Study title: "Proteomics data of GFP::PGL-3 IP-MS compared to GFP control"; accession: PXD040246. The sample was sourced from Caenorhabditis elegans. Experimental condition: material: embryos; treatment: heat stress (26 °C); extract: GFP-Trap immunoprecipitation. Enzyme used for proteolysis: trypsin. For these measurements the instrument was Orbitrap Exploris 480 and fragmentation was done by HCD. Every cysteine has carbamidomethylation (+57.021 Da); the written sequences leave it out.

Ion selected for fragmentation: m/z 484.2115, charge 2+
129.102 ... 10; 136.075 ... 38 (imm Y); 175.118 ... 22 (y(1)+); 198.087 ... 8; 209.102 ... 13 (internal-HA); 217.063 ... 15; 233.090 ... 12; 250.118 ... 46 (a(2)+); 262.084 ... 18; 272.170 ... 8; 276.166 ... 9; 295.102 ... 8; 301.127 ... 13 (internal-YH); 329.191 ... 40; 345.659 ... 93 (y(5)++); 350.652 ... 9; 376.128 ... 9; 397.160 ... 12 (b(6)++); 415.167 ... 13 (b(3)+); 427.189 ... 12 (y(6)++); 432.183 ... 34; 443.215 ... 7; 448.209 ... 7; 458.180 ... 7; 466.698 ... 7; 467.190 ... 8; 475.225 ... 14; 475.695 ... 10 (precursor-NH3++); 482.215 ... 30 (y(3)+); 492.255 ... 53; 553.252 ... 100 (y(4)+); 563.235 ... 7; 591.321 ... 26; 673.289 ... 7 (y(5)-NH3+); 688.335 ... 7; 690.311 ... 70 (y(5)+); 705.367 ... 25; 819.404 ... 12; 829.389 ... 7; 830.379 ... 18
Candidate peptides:
1. NYHAFCR: high
Calculated monoisotopic mass: 966.4130 Da
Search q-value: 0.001